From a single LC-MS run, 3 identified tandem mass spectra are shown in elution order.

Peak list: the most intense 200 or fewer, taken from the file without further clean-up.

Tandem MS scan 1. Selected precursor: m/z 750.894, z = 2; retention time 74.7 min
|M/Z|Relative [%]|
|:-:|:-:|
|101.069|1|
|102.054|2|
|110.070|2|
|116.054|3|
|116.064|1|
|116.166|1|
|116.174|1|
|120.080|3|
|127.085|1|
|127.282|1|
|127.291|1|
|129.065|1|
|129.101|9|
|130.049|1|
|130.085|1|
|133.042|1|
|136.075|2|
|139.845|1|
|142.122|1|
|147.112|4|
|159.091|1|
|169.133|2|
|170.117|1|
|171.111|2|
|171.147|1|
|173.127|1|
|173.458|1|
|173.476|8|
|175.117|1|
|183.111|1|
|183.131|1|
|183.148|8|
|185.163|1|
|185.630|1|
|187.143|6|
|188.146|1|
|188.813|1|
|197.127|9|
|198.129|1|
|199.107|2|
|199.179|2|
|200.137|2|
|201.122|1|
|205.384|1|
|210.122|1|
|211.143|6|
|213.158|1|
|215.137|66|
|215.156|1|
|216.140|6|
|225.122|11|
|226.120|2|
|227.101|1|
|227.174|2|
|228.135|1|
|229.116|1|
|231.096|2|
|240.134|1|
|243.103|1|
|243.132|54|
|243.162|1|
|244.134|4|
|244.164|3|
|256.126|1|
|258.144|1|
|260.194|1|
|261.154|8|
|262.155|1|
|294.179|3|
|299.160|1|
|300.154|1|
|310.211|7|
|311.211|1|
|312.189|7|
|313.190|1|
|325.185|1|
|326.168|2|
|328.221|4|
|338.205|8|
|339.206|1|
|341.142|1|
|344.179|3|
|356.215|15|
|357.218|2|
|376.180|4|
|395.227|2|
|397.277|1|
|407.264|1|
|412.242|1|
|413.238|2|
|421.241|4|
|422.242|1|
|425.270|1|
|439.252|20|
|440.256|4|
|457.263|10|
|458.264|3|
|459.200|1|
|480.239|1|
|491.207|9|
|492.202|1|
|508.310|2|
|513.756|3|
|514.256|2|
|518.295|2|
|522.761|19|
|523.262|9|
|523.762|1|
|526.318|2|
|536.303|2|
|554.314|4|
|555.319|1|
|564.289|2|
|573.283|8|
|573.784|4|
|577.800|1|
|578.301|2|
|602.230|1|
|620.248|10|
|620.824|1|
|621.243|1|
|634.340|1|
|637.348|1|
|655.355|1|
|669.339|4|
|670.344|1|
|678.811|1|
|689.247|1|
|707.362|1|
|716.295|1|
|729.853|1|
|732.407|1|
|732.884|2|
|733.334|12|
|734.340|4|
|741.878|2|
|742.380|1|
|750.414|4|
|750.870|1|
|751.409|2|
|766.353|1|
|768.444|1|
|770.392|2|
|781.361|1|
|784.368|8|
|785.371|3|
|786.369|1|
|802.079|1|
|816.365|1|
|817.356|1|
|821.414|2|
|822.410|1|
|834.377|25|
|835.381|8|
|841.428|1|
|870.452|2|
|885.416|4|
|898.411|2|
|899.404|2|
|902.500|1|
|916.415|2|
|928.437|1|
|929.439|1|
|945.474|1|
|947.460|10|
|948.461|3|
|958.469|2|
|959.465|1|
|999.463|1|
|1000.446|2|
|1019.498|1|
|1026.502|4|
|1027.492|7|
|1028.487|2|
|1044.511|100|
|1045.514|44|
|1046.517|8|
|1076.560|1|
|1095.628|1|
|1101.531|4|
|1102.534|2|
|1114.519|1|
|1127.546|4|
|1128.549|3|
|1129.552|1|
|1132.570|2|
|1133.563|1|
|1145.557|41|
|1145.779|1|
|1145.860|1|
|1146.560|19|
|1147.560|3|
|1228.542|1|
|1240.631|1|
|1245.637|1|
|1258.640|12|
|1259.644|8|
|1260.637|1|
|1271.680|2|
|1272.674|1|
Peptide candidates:
  ELITPLTLEDDNK: 99%
Elemental formula: C65H109N15O25; Monoisotopic mass: 1499.7719 Da
Marked peaks: 102.054 a1; 129.101 y1-H2O; 130.085 y1-NH3; 147.112 y1; 171.111 internal TP-CO; 183.148 internal PL-CO; 199.107 internal TP; 199.179 internal LI-CO; 211.143 internal PL; 215.137 a2; 216.140 a2 13C; 225.122 b2-H2O; 227.174 internal LI; 243.132 b2; 244.134 b2 13C; 261.154 y2; 262.155 y2 13C; 294.179 internal ITP-H2O; 312.189 internal ITP; 313.190 internal ITP 13C; 326.168 internal TLE-H2O; 328.221 a3; 338.205 b3-H2O; 339.206 b3-H2O 13C; 344.179 internal TLE; 356.215 b3; 357.218 b3 13C; 376.180 y3; 413.238 internal TPLT; 425.270 internal LITP; 439.252 b4-H2O; 440.256 b4-H2O 13C; 457.263 b4; 458.264 b4 13C; 491.207 y4; 513.756 y9-H2O++; 514.256 y9-H2O++ 13C; 522.761 y9++; 523.262 y9++ 13C; 523.762 y9++ 13C2; 526.318 a5; 536.303 b5-H2O; 554.314 b5; 555.319 b5 13C; 573.283 y10++; 573.784 y10++ 13C; 620.248 y5; 620.824 y11-H2O++; 669.339 internal PLTLED; 670.344 internal PLTLED 13C; 733.334 y6; 734.340 y6 13C; 741.878 precursor-H2O++; 742.380 precursor-H2O++ 13C; 768.444 b7; 816.365 y7-H2O; 817.356 y7-NH3; 834.377 y7; 835.381 y7 13C; 947.460 y8; 948.461 y8 13C; 1026.502 y9-H2O; 1027.492 y9-NH3; 1028.487 y9-NH3 13C; 1044.511 y9; 1045.514 y9 13C; 1046.517 y9 13C2; 1127.546 y10-H2O; 1128.549 y10-H2O 13C; 1129.552 y10-H2O 13C2; 1145.557 y10; 1146.560 y10 13C; 1147.560 y10 13C2; 1240.631 b11; 1258.640 y11; 1259.644 y11 13C; 1260.637 y11 13C2

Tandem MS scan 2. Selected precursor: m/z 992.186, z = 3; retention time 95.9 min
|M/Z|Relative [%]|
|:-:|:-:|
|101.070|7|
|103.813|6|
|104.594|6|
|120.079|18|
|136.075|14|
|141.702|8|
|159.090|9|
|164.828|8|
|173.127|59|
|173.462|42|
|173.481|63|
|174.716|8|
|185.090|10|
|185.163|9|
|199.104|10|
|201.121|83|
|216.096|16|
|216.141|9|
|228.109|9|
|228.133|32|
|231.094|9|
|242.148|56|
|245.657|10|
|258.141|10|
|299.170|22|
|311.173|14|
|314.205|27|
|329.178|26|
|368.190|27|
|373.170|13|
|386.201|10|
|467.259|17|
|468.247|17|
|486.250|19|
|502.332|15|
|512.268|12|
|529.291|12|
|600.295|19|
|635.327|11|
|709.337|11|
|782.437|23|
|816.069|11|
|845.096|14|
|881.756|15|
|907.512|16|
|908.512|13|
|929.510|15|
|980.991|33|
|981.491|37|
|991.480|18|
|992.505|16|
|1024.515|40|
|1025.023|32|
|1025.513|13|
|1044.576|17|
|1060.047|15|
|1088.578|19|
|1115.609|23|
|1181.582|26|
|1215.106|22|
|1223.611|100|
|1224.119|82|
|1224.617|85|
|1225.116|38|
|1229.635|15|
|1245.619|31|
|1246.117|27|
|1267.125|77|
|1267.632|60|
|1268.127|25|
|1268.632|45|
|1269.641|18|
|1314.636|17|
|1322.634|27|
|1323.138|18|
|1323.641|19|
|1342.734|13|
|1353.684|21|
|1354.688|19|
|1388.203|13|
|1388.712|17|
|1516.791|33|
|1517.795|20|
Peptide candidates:
  TVLQSPSSTISEEVSSLNAHYLELLTR: 90%
Elemental formula: C129H212N34O46; Monoisotopic mass: 2973.5295 Da
Marked peaks: 101.070 imm. Q; 136.075 imm. Y; 173.127 a2; 185.090 internal SP; 201.121 b2; 216.096 internal QS; 228.133 internal LN; 242.148 internal LQ; 299.170 internal LNA; 314.205 b3; 329.178 internal LQS; 373.170 internal PSST; 386.201 internal SLNA; 486.250 internal PSSTI; 502.332 y4; 512.268 b5-NH3; 529.291 b5; 907.512 y7; 908.512 y7 13C; 980.991 y17++; 981.491 y17++ 13C; 1044.576 y8; 1115.609 y9; 1215.106 y22-NH3++; 1223.611 y22++; 1224.119 y22++ 13C; 1224.617 y22++ 13C2; 1225.116 y22++ 13C3; 1229.635 y10; 1267.125 y23++; 1267.632 y23++ 13C; 1268.127 y23++ 13C2; 1268.632 y23++ 13C3; 1322.634 y24-NH3++; 1323.138 y24-NH3++ 13C; 1323.641 y24-NH3++ 13C2; 1342.734 y11; 1516.791 y13; 1517.795 y13 13C

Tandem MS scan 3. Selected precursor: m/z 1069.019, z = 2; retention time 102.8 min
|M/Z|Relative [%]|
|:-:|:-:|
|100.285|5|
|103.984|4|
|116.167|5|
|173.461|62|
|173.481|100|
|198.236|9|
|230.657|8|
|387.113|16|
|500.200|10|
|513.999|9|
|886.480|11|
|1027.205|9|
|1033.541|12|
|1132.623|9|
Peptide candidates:
  (ac)-GDDGIDYNIVFPEALISEK: 90%
Elemental formula: C96H145N21O34; Monoisotopic mass: 2136.0263 Da
Marked peaks: 387.113 b4; 500.200 b5; 886.480 y8; 1033.541 y9; 1132.623 y10

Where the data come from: Taxonomy: Labeo rohita. Experimental condition: material: intestine tissue; treatment: vehicle (PBS injection); time: 48 hours post infection. The digestion used trypsin. Acquired on Orbitrap Fusion with HCD.